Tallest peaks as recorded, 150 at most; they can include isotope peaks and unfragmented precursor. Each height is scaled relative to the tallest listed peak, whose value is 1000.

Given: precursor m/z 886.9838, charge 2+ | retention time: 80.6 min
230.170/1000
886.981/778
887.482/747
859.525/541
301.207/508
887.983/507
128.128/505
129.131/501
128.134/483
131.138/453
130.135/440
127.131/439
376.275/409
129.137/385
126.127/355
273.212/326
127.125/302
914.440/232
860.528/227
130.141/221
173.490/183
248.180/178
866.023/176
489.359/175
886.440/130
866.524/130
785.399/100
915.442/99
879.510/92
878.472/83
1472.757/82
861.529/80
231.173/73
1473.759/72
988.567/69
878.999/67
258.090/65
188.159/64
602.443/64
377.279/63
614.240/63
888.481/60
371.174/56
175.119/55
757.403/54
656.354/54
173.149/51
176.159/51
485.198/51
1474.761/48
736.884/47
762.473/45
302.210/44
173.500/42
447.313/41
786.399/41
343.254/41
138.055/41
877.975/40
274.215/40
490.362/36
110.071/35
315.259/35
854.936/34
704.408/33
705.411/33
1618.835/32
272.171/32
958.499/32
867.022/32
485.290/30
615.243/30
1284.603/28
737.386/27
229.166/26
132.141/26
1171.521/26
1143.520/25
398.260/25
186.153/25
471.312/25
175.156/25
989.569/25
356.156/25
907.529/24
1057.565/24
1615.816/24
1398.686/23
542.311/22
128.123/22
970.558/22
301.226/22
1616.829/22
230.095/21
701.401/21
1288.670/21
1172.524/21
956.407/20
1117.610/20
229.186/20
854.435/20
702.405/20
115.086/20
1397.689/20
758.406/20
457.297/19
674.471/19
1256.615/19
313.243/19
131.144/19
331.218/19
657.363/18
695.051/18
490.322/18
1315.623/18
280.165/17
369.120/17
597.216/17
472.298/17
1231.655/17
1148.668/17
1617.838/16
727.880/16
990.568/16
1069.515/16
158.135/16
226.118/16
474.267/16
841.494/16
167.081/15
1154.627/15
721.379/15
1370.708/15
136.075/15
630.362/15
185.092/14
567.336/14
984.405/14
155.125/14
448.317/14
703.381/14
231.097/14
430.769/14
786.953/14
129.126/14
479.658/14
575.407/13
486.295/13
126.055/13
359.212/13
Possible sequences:
  [TMT6plex]-APSGNEEPC[Carbamidomethyl]LLK[TMT6plex] [99%]
Elemental formula: C71[13C]8H131N17[15N]2O24S
Precursor error: -0.8 ppm
Backbone bonds with an ion: 11 of 11
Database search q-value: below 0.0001
Order not shown by the fragments: none
Annotation:
126.127 reporter
127.125 reporter
127.131 reporter
128.123 reporter
128.128 reporter
128.134 reporter
129.126 reporter
129.131 reporter
129.137 reporter
130.135 reporter
130.141 reporter
131.138 reporter
131.144 reporter
132.141 reporter M+1
167.081 int PS-H2O
185.092 int PS
230.095 int PC[Carbamidomethyl]-CO
230.170 tag ion
231.173 tag ion M+1
258.090 int PC[Carbamidomethyl]
273.212 a1+
274.215 a1+ M+1
301.207 b1+
302.210 b1+ M+1
356.156 int PSGN
371.174 int PC[Carbamidomethyl]L
376.275 y1+
377.279 y1+ M+1
398.260 b2+
457.297 a3+
485.198 int PSGNE
485.290 b3+
486.295 b3+ M+1
489.359 y2+
490.362 y2+ M+1
542.311 b4+
602.443 y3+
614.240 int PSGNEE
615.243 int PSGNEE M+1
656.354 b5+
657.363 b5+ M+1
727.880 y11-H2O++
736.884 y11++
737.386 y11++ M+1
757.403 a6+
758.406 a6+ M+1
762.473 y4+
785.399 b6+
786.399 b6+ M+1
859.525 y5+
860.528 y5+ M+1
861.529 y5+ M+2
877.975 parent-H2O++
878.472 parent-NH3++
886.440 a7+
886.981 parent++
887.482 parent++ M+1
887.983 parent++ M+2
888.481 parent++ M+3
914.440 b7+
915.442 b7+ M+1
970.558 y6-H2O+
988.567 y6+
989.569 y6+ M+1
990.568 y6+ M+2
1117.610 y7+
1143.520 a9+
1171.521 b9+
1172.524 b9+ M+1
1231.655 y8+
1256.615 a10+
1284.603 b10+
1288.670 y9+
1397.689 b11+
1398.686 b11+ M+1
1472.757 y11+
1473.759 y11+ M+1
1474.761 y11+ M+2

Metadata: Species of origin: Sus scrofa domesticus. The protease here was trypsin. Peptides were fragmented with HCD and the spectra were recorded on Orbitrap Fusion.